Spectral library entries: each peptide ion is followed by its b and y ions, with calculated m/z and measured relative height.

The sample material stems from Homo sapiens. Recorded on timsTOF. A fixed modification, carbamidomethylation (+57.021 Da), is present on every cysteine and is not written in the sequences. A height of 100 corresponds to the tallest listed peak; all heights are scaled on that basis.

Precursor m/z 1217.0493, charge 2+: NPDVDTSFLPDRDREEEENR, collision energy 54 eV
BEGIN PEAKS
ion 547.247: 61 = y4
ion 676.290: 99 = y5
ion 729.305: 100 = b7
ion 961.433: 54 = y7
ion 989.457: 65 = b9
ion 1201.537: 65 = b11
ion 1444.641: 15 = y11
END PEAKS

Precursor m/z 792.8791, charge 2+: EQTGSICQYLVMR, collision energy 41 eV
BEGIN PEAKS
ion 306.159: 93 = y2
ion 405.228: 87 = y3
ion 518.312: 100 = y4
ion 616.294: 47 = b6
ion 681.375: 69 = y5
ion 809.434: 78 = y6
ion 969.464: 93 = y7
ion 1082.549: 64 = y8
ion 1169.581: 28 = y9
ion 1226.602: 84 = y10
ion 1327.650: 71 = y11
END PEAKS

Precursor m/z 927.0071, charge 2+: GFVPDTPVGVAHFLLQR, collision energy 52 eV
BEGIN PEAKS
ion 529.346: 44 = y4
ion 617.293: 53 = b6
ion 676.414: 100 = y5
ion 813.473: 43 = y6
ion 884.510: 65 = y7
ion 983.578: 23 = y8
ion 1040.600: 39 = y9
ion 1139.668: 11 = y10
ion 1236.721: 54 = y11
ion 1549.849: 40 = y14
ion 1550.837: 23 = b15
END PEAKS

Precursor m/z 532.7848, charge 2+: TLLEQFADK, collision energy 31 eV
BEGIN PEAKS
ion 333.177: 42 = y3
ion 480.245: 68 = y4
ion 608.304: 100 = y5
ion 732.393: 44 = b6
ion 737.346: 72 = y6
ion 850.430: 61 = y7
ion 963.515: 43 = y8
END PEAKS

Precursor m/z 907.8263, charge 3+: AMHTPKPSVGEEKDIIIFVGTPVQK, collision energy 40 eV
BEGIN PEAKS
ion 374.240: 6 = y3
ion 441.191: 69 = b4
ion 471.293: 24 = y4
ion 629.362: 26 = y6
ion 632.803: 74 = b12++
ion 696.851: 82 = b13++
ion 728.430: 34 = y7
ion 754.364: 48 = b14++
ion 810.906: 52 = b15++
ion 858.483: 59 = y15++
ion 867.448: 47 = b16++
ion 875.499: 36 = y8
ion 923.990: 39 = b17++
ion 949.492: 33 = b9
ion 988.583: 24 = y9
ion 997.524: 100 = b18++
ion 1028.570: 44 = y19++
ion 1047.059: 34 = b19++
ion 1092.617: 39 = y20++
ion 1101.667: 19 = y10
ion 1135.556: 44 = b11
ion 1141.144: 54 = y21++
END PEAKS

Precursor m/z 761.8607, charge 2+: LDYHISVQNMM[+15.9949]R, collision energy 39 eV
BEGIN PEAKS
ion 229.118: 61 = b2
ion 529.241: 100 = b4
ion 567.238: 49 = y4
ion 642.325: 82 = b5
ion 695.296: 77 = y5
ion 729.357: 94 = b6
ion 794.365: 74 = y6
ion 828.425: 90 = b7
ion 881.397: 77 = y7
ion 994.481: 97 = y8
ion 1131.540: 67 = y9
ion 1201.567: 25 = b10
END PEAKS

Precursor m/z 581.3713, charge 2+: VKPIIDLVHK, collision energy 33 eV
BEGIN PEAKS
ion 228.171: 16 = b2
ion 284.172: 51 = y2
ion 383.240: 77 = y3
ion 496.324: 60 = y4
ion 611.351: 11 = y5
ion 724.435: 39 = y6
ion 779.503: 32 = b7
ion 837.519: 61 = y7
ion 934.572: 100 = y8
ion 1015.630: 40 = b9
ion 1062.667: 21 = y9
END PEAKS